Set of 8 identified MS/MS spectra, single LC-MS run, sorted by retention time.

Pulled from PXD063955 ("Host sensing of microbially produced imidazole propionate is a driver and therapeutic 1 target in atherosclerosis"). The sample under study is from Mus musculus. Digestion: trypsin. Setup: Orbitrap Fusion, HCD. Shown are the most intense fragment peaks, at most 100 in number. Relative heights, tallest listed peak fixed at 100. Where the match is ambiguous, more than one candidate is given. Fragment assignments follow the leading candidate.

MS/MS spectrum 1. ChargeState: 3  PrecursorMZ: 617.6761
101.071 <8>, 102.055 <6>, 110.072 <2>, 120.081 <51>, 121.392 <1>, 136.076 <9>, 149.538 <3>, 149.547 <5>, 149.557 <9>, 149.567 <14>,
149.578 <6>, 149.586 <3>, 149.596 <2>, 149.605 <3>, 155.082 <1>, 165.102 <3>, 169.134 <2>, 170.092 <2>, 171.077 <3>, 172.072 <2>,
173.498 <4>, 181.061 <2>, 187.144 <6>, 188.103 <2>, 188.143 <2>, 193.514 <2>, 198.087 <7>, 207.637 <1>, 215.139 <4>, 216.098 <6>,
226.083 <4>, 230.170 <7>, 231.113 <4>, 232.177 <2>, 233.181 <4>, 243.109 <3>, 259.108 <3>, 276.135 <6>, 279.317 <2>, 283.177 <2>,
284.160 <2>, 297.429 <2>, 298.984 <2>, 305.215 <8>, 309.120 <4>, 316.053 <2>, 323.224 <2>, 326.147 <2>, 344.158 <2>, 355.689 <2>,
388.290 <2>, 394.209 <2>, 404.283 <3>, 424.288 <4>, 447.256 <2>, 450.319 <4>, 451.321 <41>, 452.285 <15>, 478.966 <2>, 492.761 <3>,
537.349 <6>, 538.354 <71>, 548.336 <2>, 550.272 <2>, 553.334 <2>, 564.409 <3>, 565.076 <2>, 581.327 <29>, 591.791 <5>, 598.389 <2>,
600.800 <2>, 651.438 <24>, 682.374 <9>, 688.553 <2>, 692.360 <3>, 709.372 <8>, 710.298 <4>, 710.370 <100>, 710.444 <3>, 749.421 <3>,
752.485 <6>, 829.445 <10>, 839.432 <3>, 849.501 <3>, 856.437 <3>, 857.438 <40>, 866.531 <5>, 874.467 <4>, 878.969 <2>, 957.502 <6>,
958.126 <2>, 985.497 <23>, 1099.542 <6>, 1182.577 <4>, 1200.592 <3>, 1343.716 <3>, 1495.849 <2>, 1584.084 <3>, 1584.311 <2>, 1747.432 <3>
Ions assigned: 451.321 -> y1; 538.354 -> y2; 651.438 -> y3; 752.485 -> y4; 866.531 -> y5; 452.285 -> b1; 581.327 -> b2; 710.370 -> b3; 857.438 -> b4; 985.497 -> b5; 1099.542 -> b6; 1200.592 -> b7; 849.501 -> y5-NH3; 692.360 -> b3-H2O; 839.432 -> b4-H2O; 1182.577 -> b7-H2O; 424.288 -> a1; 553.334 -> a2; 682.374 -> a3; 829.445 -> a4; 957.502 -> a5; 187.144 -> int(TL-CO); 188.103 -> int(NT-CO); 198.087 -> int(NT-H2O); 215.139 -> int(TL); 216.098 -> int(NT); 243.109 -> int(QN); 276.135 -> int(FQ); 326.147 -> int(QNT-H2O); 344.158 -> int(QNT); 101.071 -> immonium Q; 102.055 -> immonium E; 120.081 -> immonium F; 305.215 -> intact tag
What it could be:
* [TMTpro]-FEEFQNTLSK[TMTpro] [99%]
Elemental formula: C72[13C]14H133N15[15N]4O25
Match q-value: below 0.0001
Organism: Mus musculus
Precursor neutral mass: 1850.006 Da

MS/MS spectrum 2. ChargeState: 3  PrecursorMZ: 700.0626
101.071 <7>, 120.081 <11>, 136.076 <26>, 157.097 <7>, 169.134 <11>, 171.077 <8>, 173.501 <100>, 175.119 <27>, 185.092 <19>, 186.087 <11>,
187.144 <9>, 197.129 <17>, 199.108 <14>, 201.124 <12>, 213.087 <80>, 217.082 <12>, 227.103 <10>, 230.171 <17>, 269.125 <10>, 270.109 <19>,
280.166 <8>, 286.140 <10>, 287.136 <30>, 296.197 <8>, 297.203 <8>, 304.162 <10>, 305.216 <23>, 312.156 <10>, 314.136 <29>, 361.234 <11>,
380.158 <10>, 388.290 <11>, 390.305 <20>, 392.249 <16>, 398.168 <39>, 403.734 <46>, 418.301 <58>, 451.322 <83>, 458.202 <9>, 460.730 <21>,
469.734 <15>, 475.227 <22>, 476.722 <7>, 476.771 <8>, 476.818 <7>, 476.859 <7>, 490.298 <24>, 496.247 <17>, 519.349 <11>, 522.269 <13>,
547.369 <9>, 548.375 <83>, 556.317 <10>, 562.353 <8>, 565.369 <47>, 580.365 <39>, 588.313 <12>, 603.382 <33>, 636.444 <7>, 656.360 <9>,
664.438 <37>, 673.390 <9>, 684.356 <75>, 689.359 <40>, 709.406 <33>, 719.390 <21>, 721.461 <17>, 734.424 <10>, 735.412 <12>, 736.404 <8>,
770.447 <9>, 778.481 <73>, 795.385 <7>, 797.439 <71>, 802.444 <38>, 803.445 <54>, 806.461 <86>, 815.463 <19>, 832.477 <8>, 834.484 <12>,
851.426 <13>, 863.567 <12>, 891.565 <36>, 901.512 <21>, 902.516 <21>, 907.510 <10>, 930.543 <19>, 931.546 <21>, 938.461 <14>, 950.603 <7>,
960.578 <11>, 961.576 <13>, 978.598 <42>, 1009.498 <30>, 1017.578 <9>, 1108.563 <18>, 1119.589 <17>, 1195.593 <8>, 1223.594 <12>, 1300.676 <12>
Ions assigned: 451.322 -> y1; 548.375 -> y2; 418.301 -> b1; 519.349 -> b2; 736.404 -> b4; 851.426 -> b5; 938.461 -> b6; 1009.498 -> b7; 1108.563 -> b8; 1223.594 -> b9; 673.390 -> y10-NH3++; 390.305 -> a1; 1195.593 -> a9; 305.216 -> intact tag
What it could be:
* [TMTpro]-ITGC[Carbamidomethyl]DSAVDLTLPK[TMTpro] [99%]
Elemental formula: C79[13C]14H158N18[15N]4O29S
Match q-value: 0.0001
Organism: Mus musculus
Precursor neutral mass: 2097.166 Da
Likely interfering peptide: [TMTpro]-IFVGGLSPDTPEEK[TMTpro] (3+), giving 565.369 -> b2; 580.365 -> y2; 664.438 -> b3; 709.406 -> y3; 721.461 -> b4; 778.481 -> b5; 806.461 -> y4; 891.565 -> b6; 907.510 -> y5; 978.598 -> b7; 1119.589 -> y7

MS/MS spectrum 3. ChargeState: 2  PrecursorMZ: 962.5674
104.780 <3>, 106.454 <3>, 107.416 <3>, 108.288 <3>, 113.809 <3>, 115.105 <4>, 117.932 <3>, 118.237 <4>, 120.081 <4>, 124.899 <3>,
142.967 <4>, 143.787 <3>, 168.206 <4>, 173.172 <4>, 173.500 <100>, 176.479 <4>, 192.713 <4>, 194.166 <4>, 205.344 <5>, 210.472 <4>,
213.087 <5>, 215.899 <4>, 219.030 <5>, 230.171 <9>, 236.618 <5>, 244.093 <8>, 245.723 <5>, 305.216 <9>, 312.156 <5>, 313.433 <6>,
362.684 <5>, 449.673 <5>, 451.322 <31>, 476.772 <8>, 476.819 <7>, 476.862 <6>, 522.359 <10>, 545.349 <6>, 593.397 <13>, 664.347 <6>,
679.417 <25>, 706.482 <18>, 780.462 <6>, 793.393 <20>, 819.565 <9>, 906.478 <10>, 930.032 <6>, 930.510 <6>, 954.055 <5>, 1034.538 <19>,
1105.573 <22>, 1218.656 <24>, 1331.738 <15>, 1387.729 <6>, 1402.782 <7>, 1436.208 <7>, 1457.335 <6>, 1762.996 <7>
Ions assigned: 451.322 -> y1; 522.359 -> y2; 593.397 -> y3; 706.482 -> y4; 819.565 -> y5; 664.347 -> b3; 793.393 -> b4; 906.478 -> b5; 1034.538 -> b6; 1105.573 -> b7; 1218.656 -> b8; 1331.738 -> b9; 1402.782 -> b10; 954.055 -> precursor-NH3++; 305.216 -> intact tag
What it could be:
* [TMTpro]-TEEELQAILAAK[TMTpro] [99%]
Elemental formula: C73[13C]14H148N16[15N]4O27
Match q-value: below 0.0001
Organism: Mus musculus
Precursor neutral mass: 1923.120 Da

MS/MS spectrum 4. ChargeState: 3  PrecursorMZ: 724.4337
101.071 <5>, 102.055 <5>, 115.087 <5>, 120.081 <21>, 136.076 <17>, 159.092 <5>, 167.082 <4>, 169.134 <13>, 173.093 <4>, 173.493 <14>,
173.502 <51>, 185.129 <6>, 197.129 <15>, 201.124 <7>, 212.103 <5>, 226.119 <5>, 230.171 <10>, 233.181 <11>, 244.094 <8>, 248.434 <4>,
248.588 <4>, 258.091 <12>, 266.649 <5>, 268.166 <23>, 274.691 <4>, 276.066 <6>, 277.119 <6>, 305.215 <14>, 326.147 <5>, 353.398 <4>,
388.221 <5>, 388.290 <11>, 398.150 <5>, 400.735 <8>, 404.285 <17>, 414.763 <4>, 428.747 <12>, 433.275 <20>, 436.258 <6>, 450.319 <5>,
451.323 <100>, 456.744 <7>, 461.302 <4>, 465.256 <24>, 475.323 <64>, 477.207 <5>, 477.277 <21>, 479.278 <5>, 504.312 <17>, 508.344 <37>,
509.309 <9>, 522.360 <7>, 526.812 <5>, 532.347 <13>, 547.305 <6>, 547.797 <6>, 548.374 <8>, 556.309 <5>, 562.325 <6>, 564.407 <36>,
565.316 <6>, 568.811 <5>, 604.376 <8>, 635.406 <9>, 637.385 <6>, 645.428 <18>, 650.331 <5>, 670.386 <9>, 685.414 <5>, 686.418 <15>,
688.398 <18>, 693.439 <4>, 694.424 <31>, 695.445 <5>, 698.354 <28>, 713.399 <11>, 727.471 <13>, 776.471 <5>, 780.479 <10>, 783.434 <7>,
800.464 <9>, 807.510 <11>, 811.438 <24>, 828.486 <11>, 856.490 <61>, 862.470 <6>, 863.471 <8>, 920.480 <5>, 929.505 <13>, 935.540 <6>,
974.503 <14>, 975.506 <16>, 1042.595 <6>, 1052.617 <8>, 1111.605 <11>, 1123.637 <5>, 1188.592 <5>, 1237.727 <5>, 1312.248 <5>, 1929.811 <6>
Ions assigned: 451.323 -> y1; 508.344 -> y2; 694.424 -> y3; 807.510 -> y4; 433.275 -> b1; 504.312 -> b2; 688.398 -> b4; 856.490 -> b6; 1052.617 -> b8; 685.414 -> y10-NH3++; 670.386 -> b4-H2O; 935.540 -> b7-H2O; 268.166 -> int(APV); 436.258 -> int(PAPVA); 509.309 -> int(PVALQ); 101.071 -> immonium Q; 159.092 -> immonium W; 305.215 -> intact tag
What it could be:
* [TMTpro]-QAPSPAPVALQLWGK[TMTpro] [99%]
Elemental formula: C89[13C]14H165N21[15N]4O25
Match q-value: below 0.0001
Organism: Mus musculus
Precursor neutral mass: 2170.279 Da

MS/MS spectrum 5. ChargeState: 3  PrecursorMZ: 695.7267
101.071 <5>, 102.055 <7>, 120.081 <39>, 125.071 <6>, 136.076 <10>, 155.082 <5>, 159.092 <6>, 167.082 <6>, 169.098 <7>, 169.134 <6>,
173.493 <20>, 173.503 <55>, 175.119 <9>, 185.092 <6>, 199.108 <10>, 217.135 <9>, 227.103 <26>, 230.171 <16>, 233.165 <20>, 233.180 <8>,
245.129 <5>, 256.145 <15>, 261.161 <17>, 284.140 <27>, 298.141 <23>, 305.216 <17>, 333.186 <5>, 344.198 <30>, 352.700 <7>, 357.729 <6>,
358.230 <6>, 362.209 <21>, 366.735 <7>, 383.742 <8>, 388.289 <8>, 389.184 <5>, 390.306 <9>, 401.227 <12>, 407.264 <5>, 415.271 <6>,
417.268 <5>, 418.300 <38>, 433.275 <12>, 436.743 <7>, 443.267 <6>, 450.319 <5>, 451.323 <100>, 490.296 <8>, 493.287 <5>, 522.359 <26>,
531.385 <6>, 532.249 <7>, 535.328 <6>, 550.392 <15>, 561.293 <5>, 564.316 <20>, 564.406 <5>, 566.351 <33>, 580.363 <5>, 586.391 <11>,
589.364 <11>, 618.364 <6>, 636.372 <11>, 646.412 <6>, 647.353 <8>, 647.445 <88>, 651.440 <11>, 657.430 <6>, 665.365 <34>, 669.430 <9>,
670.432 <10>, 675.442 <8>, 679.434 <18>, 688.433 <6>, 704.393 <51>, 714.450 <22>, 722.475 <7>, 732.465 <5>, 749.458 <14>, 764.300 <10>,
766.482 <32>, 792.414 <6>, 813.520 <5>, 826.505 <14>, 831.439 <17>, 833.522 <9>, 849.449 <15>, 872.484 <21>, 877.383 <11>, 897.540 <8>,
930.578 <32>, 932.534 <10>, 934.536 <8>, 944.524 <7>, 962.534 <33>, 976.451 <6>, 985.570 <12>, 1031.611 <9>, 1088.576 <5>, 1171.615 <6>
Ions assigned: 451.323 -> y1; 566.351 -> y2; 679.434 -> y3; 826.505 -> y4; 897.540 -> y5; 433.275 -> b1; 564.316 -> b2; 665.365 -> b3; 849.449 -> b5; 962.534 -> b6; 647.353 -> b3-H2O; 831.439 -> b5-H2O; 944.524 -> b6-H2O; 1171.615 -> b8-NH3; 934.536 -> a6; 298.141 -> int(PEA); 101.071 -> immonium Q; 102.055 -> immonium E; 120.081 -> immonium F; 305.216 -> intact tag
What it could be:
* [TMTpro]-QMTPSLPEAFLDK[TMTpro] [99%]
Elemental formula: C82[13C]14H155N17[15N]4O27S
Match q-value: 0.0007
Organism: Mus musculus
Precursor neutral mass: 2084.158 Da
Likely interfering peptide: [TMTpro]-ANVDPALGEFPFAK[TMTpro] (3+), giving 490.296 -> b2; 522.359 -> y2; 589.364 -> b3; 669.430 -> y3; 704.393 -> b4; 766.482 -> y4; 872.484 -> b6; 985.570 -> b7

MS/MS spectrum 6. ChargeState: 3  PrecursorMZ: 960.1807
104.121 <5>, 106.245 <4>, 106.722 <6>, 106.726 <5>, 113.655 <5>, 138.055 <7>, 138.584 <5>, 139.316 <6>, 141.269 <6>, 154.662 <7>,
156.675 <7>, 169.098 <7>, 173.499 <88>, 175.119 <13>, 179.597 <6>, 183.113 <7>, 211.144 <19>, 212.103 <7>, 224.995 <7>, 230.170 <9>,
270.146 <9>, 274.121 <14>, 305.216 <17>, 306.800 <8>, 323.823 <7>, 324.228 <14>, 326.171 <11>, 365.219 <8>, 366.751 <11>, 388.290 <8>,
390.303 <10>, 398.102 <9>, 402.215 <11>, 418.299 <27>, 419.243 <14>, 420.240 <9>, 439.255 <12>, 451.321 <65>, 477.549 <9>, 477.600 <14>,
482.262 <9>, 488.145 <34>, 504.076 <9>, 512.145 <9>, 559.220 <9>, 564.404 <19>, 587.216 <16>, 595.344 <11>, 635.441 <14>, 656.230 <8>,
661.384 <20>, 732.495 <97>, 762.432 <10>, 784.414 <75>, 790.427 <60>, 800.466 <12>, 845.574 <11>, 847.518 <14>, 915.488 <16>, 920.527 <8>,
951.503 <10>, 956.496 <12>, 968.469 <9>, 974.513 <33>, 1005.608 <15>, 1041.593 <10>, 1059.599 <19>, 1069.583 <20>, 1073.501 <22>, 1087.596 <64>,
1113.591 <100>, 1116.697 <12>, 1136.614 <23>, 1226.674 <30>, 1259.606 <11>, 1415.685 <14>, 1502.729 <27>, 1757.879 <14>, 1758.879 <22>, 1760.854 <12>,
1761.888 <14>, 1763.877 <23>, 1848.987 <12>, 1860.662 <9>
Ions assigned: 451.321 -> y1; 564.404 -> y2; 635.441 -> y3; 732.495 -> y4; 366.751 -> y4++; 845.574 -> y5; 1005.608 -> y6; 420.240 -> b1; 661.384 -> b3; 790.427 -> b4; 974.513 -> b6; 1087.596 -> b7; 956.496 -> b6-H2O; 1069.583 -> b7-H2O; 762.432 -> a4; 1059.599 -> a7; 326.171 -> int(IPD); 488.145 -> int(PDC[Carbamidomethyl]D); 587.216 -> int(PDC[Carbamidomethyl]DV); 305.216 -> intact tag
What it could be:
* [TMTpro]-DLQEPSIPDC[Carbamidomethyl]DVSIC[Carbamidomethyl]LPALK[TMTpro] [99%]
Elemental formula: C113[13C]14H210N26[15N]4O40S2
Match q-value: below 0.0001
Organism: Mus musculus
Precursor neutral mass: 2877.520 Da

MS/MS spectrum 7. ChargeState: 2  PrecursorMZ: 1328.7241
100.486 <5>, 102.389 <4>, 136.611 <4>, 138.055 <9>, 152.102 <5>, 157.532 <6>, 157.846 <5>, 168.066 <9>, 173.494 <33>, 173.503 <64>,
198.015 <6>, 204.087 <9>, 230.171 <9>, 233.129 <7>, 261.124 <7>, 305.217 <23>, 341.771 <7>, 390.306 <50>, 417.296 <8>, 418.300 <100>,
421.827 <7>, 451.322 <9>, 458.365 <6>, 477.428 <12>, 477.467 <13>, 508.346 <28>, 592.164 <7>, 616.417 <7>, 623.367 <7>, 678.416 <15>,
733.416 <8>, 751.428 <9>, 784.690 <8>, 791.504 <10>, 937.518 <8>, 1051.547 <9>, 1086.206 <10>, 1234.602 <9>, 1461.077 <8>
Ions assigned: 451.322 -> y1; 508.346 -> y2; 623.367 -> y3; 751.428 -> y4; 937.518 -> y5; 1051.547 -> y6; 418.300 -> b1; 678.416 -> b3; 791.504 -> b4; 733.416 -> y4-H2O; 390.306 -> a1; 233.129 -> int(PY-CO); 261.124 -> int(PY); 305.217 -> intact tag
What it could be:
* [TMTpro]-IPYLPITNFNQNWQDGK[TMTpro] [99%]
Elemental formula: C111[13C]14H188N26[15N]4O33
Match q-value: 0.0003
Organism: Mus musculus
Precursor neutral mass: 2655.434 Da

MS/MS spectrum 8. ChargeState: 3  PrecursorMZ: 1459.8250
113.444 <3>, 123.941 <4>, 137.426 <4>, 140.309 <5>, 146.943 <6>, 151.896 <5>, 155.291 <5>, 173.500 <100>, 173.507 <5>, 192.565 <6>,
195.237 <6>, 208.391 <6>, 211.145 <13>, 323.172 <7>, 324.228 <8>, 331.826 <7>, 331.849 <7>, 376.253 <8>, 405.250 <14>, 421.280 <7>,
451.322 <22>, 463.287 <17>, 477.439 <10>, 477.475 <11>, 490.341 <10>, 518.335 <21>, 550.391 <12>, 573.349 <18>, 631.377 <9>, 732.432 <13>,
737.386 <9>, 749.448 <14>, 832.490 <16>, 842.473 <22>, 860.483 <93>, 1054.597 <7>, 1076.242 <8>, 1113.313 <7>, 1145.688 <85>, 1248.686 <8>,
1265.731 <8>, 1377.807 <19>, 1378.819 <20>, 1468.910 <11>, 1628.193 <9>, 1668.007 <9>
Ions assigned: 451.322 -> y1; 550.391 -> y2; 1145.688 -> y9; 573.349 -> y9++; 1468.910 -> y12; 376.253 -> b1; 463.287 -> b2; 631.377 -> b4; 732.432 -> b5; 860.483 -> b6; 1054.597 -> b8; 1377.807 -> b11; 842.473 -> b6-H2O; 832.490 -> a6; 211.145 -> int(PL); 323.172 -> int(QPP); 324.228 -> int(PLL); 405.250 -> int(PPPL); 421.280 -> int(PPLL); 518.335 -> int(PPPLL); 1378.819 -> b11 13C
What it could be:
* [TMTpro]-ASPATQPPPLLPPSTPGPDATVVGSAPTPLLPPSATAAVK[TMTpro] [90%]
Elemental formula: C187[13C]14H328N44[15N]4O59
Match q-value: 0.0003
Organism: Mus musculus
Precursor neutral mass: 4376.453 Da